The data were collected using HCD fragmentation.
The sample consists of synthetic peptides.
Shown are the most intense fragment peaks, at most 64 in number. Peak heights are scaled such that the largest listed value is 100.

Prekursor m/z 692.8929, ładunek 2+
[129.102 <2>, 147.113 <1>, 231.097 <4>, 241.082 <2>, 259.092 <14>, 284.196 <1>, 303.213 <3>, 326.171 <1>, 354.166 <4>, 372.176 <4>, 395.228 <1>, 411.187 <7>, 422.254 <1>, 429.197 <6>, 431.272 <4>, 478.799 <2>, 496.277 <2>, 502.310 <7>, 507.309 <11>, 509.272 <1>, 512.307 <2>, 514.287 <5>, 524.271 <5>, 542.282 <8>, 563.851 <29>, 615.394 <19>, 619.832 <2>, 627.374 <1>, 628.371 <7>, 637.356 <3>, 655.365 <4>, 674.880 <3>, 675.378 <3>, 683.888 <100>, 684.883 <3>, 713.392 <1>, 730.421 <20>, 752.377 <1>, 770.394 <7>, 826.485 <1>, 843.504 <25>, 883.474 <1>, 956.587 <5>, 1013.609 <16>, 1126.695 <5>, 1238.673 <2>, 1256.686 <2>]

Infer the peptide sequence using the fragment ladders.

The uncharged mass of the precursor at m/z 692.8929 (2+) is 1383.771 Da.

For the y series, read from the C-terminus and start from water plus a proton (19.018):
y1 147.113: +128.095 = K
y2 303.213: +156.100 = R
y3 431.272: +128.059 = Q
y4 502.310: +71.038 = A
y5 615.394: +113.084 = L/I
y6 730.421: +115.027 = D
y7 843.504: +113.083 = L/I
y8 956.587: +113.083 = L/I
y9 1013.609: +57.022 = G
y10 1126.695: +113.086 = L/I
Last y ion to MH+: 258.08 = maybe E + E

b series, N-terminal residue first, counted from a proton (1.007):
b2 259.092: +258.085 = maybe E + E
b3 372.176: +113.084 = L/I
b4 429.197: +57.021 = G
b5 542.282: +113.085 = L/I
b6 655.365: +113.083 = L/I
b7 770.394: +115.029 = D
b8 883.474: +113.080 = L/I
b(n) 1238.673: +355.199 = a gap (residues unknown)
Remainder from the last b ion to MH+ minus water: 128.09 = K

That gives {258.085}LGLLDLAQRK; these steps do not settle the rest. Mass does not tell L from I, so L stands for either.

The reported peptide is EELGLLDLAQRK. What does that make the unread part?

EE weighs 258.085, for the gap of 258.085.
The whole peptide comes to 1383.772 Da, against 1383.771 measured.

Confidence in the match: near certain, 99%
Marked peaks:
- p-H2O 2+, 683.89
- y10 2+, 563.85
- y7, 843.50
- y6, 730.42
- y5, 615.39
- y9, 1013.61
- b2, 259.09
- y9 2+, 507.31
- b5, 542.28
- y11 2+, 628.37
- y4, 502.31
- b4-H2O, 411.19
- b7, 770.39
- b4, 429.20
- y8, 956.59
- b5-H2O, 524.27
- y10, 1126.70
- a5, 514.29
- b3-H2O, 354.17
- b3, 372.18
- y3, 431.27
- b6, 655.37
- a2, 231.10
- y2, 303.21
- b6-H2O, 637.36
- b2-H2O, 241.08
- y8 2+, 478.80
- b11, 1238.67
- y1-H2O, 129.10
- a6, 627.37
- y1, 147.11
- y7-NH3, 826.49
- b7-H2O, 752.38
- b8, 883.47
- y7 2+, 422.25
- y6-NH3, 713.39
- int LGL, 284.20